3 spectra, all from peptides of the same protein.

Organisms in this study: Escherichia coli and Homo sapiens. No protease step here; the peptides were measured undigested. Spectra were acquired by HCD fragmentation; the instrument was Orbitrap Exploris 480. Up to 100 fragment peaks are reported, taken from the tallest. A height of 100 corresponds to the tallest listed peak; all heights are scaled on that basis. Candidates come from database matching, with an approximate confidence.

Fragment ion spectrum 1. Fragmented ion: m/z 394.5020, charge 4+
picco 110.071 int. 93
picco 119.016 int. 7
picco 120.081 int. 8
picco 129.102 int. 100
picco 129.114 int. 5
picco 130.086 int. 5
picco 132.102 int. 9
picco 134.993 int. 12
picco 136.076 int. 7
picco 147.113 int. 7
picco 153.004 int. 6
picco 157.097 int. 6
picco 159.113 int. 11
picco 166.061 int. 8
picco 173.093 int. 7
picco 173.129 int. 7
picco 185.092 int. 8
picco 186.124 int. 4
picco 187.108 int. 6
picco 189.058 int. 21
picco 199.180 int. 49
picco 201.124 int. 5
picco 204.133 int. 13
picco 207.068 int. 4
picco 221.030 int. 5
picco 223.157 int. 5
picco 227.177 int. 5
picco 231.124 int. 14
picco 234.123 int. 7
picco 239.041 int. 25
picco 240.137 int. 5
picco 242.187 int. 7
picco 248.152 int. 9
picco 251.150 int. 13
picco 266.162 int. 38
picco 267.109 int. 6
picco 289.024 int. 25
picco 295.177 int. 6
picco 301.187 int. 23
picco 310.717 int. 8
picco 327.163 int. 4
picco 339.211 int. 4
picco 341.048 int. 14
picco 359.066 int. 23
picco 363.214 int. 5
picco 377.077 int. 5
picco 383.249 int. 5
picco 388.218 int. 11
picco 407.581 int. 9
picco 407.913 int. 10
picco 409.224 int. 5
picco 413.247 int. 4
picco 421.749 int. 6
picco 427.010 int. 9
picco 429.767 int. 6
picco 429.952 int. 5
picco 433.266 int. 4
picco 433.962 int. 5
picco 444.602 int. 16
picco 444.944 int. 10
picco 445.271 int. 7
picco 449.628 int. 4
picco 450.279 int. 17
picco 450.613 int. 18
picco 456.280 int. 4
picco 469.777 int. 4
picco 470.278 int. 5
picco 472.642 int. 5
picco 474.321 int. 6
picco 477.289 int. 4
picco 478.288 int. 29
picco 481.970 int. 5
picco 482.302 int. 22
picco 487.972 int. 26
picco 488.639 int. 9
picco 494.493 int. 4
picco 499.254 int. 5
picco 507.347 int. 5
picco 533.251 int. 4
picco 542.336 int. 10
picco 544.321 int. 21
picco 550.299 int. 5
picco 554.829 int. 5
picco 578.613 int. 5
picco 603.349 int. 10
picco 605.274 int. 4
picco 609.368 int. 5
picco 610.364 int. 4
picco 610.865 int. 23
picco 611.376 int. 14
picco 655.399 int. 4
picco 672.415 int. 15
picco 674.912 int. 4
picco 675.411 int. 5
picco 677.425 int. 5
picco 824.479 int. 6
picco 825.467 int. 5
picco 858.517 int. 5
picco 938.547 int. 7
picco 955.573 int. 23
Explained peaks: 132.102 -> y1 | 544.321 -> y5 | 672.415 -> y6 | 858.517 -> y8 | 429.767 -> y8^2+ | 955.573 -> y9 | 478.288 -> y9^2+ | 542.336 -> y10^2+ | 610.865 -> y11^2+ | 407.581 -> y11^3+ | 674.912 -> y12^2+ | 450.279 -> y12^3+ | 487.972 -> y13^3+ | 227.177 -> b2 | 310.717 -> b5^2+ | 481.970 -> b13^3+ | 470.278 -> y4-NH3 | 655.399 -> y6-NH3 | 938.547 -> y9-NH3 | 469.777 -> y9-NH3^2+ | 474.321 -> b4-H2O | 199.180 -> a2 | 363.214 -> internal HKP | 110.071 -> Imm-H | 129.114 -> Imm-R | 407.913 -> y11^3+ isotope | 450.613 -> y12^3+ isotope | 675.411 -> y12^2+ isotope
Putative peptide: LIKHKPSVKGRAQL
Estimated probability: 99%

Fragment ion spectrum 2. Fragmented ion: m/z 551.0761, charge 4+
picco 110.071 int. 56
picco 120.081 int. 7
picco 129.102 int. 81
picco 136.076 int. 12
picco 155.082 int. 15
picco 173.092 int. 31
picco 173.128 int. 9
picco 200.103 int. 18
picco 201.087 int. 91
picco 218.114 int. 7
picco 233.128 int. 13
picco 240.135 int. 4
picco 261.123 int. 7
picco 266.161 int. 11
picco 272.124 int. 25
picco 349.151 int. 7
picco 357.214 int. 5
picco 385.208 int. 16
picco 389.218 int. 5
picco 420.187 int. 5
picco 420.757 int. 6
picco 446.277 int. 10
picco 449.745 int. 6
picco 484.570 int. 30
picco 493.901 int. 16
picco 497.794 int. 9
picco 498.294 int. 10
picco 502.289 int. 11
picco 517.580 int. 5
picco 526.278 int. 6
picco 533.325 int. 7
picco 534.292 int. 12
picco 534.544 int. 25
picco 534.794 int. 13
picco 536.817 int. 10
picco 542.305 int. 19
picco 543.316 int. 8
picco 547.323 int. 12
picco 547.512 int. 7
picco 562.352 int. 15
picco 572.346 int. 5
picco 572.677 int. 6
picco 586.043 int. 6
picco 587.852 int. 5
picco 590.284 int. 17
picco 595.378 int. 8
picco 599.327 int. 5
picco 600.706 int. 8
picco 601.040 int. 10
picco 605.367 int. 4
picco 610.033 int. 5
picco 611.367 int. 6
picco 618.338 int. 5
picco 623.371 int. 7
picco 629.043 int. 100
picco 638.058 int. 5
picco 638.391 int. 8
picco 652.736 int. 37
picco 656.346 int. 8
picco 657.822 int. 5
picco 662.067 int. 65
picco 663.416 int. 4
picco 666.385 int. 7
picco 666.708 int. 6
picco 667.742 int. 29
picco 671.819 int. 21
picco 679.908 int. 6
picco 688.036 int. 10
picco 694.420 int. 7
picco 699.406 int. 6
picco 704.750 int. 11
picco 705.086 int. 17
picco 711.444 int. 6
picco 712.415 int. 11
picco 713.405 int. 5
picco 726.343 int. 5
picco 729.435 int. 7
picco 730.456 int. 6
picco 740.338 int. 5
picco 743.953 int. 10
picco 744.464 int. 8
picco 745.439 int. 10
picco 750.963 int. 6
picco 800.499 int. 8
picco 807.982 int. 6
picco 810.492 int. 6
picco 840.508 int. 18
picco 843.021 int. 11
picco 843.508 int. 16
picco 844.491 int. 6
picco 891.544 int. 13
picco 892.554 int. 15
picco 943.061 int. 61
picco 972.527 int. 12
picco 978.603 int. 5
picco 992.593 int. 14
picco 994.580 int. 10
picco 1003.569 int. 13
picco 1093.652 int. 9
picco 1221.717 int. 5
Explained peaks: 218.114 -> y2 | 667.742 -> y19^3+ | 201.087 -> b2 | 272.124 -> b3 | 385.208 -> b4 | 498.294 -> b5 | 891.544 -> b8 | 446.277 -> b8^2+ | 587.852 -> b11^2+ | 572.346 -> b16^3+ | 610.033 -> b17^3+ | 943.061 -> b18^2+ | 629.043 -> b18^3+ | 992.593 -> b19^2+ | 662.067 -> b19^3+ | 704.750 -> b20^3+ | 200.103 -> y2-H2O | 843.508 -> y16-H2O^2+ | 745.439 -> b7-H2O | 173.092 -> a2 | 357.214 -> a4 | 266.161 -> internal KH | 110.071 -> Imm-H | 572.677 -> b16^3+ isotope | 705.086 -> b20^3+ isotope | 892.554 -> b8 isotope
Putative peptide: AEALIKHKPSVKGRAQLGVQA
Estimated probability: 99%

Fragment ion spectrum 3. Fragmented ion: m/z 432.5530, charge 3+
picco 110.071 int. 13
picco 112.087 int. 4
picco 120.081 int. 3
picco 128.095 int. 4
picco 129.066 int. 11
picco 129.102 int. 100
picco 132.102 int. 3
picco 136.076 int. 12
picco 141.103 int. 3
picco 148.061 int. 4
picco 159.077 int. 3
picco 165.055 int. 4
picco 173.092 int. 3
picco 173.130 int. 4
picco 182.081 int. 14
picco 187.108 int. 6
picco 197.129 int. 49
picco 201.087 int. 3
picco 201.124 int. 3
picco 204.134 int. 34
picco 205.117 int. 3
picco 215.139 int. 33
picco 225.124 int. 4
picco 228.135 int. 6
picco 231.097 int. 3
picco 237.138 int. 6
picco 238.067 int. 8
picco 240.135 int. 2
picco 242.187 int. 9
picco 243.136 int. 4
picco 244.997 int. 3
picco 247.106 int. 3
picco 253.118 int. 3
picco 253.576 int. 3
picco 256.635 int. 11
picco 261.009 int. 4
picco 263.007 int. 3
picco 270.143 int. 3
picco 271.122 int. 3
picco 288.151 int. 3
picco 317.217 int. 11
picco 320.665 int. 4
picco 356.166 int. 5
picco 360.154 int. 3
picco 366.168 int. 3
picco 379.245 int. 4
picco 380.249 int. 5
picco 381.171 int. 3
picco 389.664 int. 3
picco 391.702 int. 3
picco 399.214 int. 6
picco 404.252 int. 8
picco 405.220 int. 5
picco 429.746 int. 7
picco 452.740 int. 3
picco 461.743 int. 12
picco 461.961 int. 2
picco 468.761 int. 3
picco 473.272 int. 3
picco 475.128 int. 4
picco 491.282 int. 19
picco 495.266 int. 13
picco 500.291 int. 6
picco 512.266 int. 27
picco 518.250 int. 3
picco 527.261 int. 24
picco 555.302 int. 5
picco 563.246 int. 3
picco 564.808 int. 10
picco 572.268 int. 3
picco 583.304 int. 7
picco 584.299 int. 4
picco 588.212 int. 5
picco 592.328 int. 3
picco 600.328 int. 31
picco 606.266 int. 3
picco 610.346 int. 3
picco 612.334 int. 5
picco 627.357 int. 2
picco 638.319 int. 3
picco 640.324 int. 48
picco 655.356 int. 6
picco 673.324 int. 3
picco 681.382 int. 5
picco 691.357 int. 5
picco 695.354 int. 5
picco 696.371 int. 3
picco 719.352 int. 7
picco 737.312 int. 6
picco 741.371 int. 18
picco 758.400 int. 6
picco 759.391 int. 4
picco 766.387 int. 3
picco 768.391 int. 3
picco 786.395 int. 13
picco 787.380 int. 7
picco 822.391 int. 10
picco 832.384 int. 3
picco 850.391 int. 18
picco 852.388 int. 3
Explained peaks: 204.134 -> y2 | 317.217 -> y3 | 404.252 -> y4 | 491.282 -> y5 | 638.319 -> y6 | 766.387 -> y8 | 461.743 -> y9^2+ | 527.261 -> y10^2+ | 243.136 -> b2 | 187.108 -> y2-NH3 | 473.272 -> y5-H2O | 237.138 -> y5-H2O^2+ | 429.746 -> y9-CH4SO^2+ | 452.740 -> y9-H2O^2+ | 495.266 -> y10-CH4SO^2+ | 518.250 -> y10-H2O^2+ | 225.124 -> b2-H2O | 356.166 -> b3-H2O | 512.266 -> b4-H2O | 256.635 -> b4-H2O^2+ | 583.304 -> b5-H2O | 640.324 -> b6-H2O | 320.665 -> b6-H2O^2+ | 741.371 -> b7-CH4SO | 215.139 -> a2 | 112.087 -> Imm-R-NH3
Putative peptide: EIMRAGM[+15.9949]SSLKG
Estimated probability: 99%

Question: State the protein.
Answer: T-complex protein 1 subunit zeta (CCT6A, P40227, Homo sapiens).

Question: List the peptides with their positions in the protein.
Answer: AEALIKHKPSVKGRAQLGVQA (419-439), LIKHKPSVKGRAQL (422-435), EIMRAGMSSLKG (520-531).

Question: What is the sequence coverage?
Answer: covered=33; length=531 residues; coverage=6%